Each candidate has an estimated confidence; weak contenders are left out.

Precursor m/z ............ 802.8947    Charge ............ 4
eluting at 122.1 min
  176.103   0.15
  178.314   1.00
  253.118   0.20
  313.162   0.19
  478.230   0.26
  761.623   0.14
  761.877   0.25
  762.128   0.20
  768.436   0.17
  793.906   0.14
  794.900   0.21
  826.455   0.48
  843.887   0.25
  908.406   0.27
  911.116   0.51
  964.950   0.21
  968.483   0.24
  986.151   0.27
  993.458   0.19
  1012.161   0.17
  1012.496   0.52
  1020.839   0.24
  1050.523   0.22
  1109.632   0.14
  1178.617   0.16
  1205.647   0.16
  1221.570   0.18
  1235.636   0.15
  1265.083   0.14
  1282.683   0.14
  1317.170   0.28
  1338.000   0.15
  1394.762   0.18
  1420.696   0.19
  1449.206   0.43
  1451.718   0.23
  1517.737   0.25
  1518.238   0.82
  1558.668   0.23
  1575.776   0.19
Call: TGHGIVVSILDDGIEKNHPDLAGNYDPGASF (high)
PTMs: none; Chemical formula: C141H214N38O48; Calculated monoisotopic mass: 3207.5473 Da; Matched intensity: 71%; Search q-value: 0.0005; Protein's organism: Homo sapiens; Residues whose order the peaks leave open: T1-G2, I5-V7, I9-D11, N17-G23, P27-G28
What each peak is: 1518.238 (z29^2+ isotope), 1012.496 (z29^3+ isotope), 911.116 (b26^3+), 826.455 (c16^2+), 1449.206 (z28^2+), 1317.170 (c25^2+), 908.406 (z17^2+), 986.151 (b29^3+), 478.230 (y5), 1517.737 (z29^2+), 843.887 (z16^2+), 1020.839 (c30^3+), 1558.668 (z15), 1451.718 (c28^2+), 964.950 (z18^2+), 253.118 (y2), 993.458 (z19^2+), 1420.696 (z27^2+), 313.162 (c3), 1394.762 (c14), 1221.570 (z23^2+), 1012.161 (z29^3+), 768.436 (c8), 1178.617 (c23^2+), 1235.636 (c24^2+), 176.103 (c2), 1109.632 (c11), 1265.083 (z24^2+)

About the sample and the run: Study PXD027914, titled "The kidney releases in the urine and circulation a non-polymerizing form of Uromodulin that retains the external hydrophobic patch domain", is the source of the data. Source organism: Homo sapiens. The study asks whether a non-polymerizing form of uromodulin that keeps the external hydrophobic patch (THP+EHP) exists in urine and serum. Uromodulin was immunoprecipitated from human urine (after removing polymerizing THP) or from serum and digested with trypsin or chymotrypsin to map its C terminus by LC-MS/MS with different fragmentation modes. Experimental condition: method: Orbitrap Fusion Lumos, chymotrypsin digest, EThcD. Proteins were cut into peptides with chymotrypsin. These are EThcD spectra.